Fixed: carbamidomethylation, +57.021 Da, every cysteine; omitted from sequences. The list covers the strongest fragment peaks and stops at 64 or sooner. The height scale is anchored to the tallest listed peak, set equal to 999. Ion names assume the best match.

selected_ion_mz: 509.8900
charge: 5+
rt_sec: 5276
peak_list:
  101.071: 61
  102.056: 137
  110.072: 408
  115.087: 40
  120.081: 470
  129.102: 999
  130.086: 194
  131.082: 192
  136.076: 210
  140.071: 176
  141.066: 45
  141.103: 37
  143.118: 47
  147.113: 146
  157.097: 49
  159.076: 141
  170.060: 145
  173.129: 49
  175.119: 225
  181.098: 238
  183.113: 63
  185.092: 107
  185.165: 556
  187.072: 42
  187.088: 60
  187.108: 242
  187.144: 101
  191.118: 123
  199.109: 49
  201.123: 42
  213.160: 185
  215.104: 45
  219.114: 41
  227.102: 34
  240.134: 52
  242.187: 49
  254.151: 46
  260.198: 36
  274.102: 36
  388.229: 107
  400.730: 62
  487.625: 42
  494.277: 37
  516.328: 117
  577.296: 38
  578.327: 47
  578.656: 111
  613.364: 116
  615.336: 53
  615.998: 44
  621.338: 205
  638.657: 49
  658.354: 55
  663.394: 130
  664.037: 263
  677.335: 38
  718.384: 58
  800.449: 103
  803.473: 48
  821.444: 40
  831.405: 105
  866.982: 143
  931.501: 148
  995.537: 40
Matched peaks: a1 = 102.06, H immonium = 110.07, F immonium = 120.08, Y immonium = 136.08, y1 = 175.12, internal EGS = 274.10, y3 = 388.23, y6^2+ = 400.73, y4 = 516.33, y14^3+ = 578.33, y15^3+ = 621.34, y5 = 663.39, y16^3+ = 664.04, y6 = 800.45, y14^2+ = 866.98, y15^2+ = 931.50, y16^2+ = 995.54
Peptide call: ETIVLKEGSEYRVKIHFKVNR, probability 0.90
Modified residues: none; Elemental formula: C115H189N33O32; Monoisotopic mass: 2544.4176 Da; Precursor mass error: -1.6 ppm; Explained intensity: 35%; Bond coverage: 8 of 20; Species: Homo sapiens; Stretches of unproven order: E1-L5, G8-I15, V19-N20

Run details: Origin (species): Homo sapiens. Peptides were generated by digestion with trypsin. The technique used to fragment the peptides was HCD.